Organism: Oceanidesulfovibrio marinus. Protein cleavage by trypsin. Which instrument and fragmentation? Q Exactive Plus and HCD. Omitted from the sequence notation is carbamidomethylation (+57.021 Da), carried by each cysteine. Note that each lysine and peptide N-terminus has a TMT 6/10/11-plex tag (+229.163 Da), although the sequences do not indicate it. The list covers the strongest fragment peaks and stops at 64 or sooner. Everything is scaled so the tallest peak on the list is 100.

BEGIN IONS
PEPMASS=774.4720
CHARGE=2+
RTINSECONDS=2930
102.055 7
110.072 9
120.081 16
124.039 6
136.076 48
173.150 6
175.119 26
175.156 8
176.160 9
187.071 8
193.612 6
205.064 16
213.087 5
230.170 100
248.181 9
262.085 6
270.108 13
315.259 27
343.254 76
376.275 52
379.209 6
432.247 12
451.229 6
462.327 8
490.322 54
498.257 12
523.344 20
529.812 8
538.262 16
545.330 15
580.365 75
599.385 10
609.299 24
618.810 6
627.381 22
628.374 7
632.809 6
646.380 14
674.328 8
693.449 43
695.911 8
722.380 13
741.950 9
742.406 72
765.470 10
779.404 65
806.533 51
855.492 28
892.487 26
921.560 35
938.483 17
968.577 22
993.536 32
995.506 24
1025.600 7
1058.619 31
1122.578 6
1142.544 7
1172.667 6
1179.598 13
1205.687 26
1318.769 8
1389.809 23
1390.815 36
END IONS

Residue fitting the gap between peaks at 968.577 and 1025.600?
The residue matching the gap of 57.023 is glycine (G), residue mass 57.021.

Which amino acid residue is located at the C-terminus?
It is lysine (K).

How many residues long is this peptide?
The peptide is 9 residues long.

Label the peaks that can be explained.
ion	m/z
y1	376.275
y2	523.344
y3	580.365
y4	693.449
y5	806.533
y6	921.560
y7	1058.619
y7++	529.812
y8	1205.687
b1	343.254
b2	490.322
b3	627.381
b4	742.406
b5	855.492
b6	968.577
b7	1025.600
b8	1172.667
a1	315.259
a2	462.327
a3	599.385
precursor-H2O++	765.470
H immonium	110.072
F immonium	120.081
intact tag	230.170

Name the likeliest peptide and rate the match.
LFHDIIGFK
Chance of being right: 99%
Close rivals: none
Apparently also in the isolation window: AMLTEYGM[Oxidation]GETLGLASFER [z=3] - y1 175.119, b2 432.247, y3 451.229, y4 538.262, b3 545.330, y5 609.299, b4 646.380, y6 722.380, y7 779.404, y8 892.487, b6 938.483, y9 993.536, b7 995.506, y10 1122.578, b8 1142.544, y11 1179.598